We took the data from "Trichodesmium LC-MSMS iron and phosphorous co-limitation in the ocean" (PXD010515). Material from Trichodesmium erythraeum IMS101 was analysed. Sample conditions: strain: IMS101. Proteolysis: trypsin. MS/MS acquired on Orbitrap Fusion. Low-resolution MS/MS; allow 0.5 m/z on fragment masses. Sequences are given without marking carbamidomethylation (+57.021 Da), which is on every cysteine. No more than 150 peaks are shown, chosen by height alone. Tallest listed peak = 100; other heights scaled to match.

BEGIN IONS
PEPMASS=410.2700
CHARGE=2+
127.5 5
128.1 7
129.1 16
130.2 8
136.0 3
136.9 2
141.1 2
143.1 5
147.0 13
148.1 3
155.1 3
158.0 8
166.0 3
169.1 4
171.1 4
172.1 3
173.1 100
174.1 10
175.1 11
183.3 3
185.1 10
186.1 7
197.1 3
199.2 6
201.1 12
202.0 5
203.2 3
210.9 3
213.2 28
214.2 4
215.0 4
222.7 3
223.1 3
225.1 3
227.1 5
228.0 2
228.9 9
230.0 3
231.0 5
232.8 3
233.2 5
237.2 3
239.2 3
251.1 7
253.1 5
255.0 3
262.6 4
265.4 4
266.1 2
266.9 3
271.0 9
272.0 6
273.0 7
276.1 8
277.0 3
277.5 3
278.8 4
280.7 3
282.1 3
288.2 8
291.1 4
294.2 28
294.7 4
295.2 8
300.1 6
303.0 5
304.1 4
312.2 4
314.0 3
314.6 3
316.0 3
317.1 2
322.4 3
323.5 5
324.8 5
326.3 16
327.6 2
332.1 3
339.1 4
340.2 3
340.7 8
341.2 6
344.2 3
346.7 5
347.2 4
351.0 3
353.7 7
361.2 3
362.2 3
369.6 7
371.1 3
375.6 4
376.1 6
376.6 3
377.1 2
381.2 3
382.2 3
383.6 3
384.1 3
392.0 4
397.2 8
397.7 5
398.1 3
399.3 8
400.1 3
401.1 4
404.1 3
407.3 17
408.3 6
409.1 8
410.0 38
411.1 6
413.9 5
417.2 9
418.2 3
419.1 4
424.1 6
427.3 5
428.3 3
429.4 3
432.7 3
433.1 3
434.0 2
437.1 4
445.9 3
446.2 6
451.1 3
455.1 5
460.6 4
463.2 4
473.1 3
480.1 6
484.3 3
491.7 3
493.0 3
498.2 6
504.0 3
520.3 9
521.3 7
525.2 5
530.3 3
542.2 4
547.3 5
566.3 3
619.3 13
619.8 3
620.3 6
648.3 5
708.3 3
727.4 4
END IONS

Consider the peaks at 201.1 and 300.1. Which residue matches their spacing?
For a gap of 99.0, the match is valine (V), with residue mass 99.1.

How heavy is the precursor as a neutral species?
818.525 Da, found by subtracting 1.00728 from the m/z and multiplying the difference by 2.

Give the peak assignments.
  147.0 y1 +K
  294.2 y2 +F
  407.3 y3 +L
  520.3 y4 +I
  619.3 y5 +V
  201.1 b2 +TV
  300.1 b3 +V
  129.1 y1-H2O
  282.1 b3-H2O
  173.1 a2
  408.3 y3 13C

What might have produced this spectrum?
TVVILFK
Match confidence: 0.98

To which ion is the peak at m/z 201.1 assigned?
Peak m/z 201.1 -> b2: the first 2 residues (TV), charge 1+.

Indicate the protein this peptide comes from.
Anti-sigma factor antagonist (Tery_1523, Q115L7), residues 324 to 330.

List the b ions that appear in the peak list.
b2 and b3.

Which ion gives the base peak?
The annotation at m/z 173.1 is a2, which stands for the first 2 residues (TV), charge 1+, minus CO.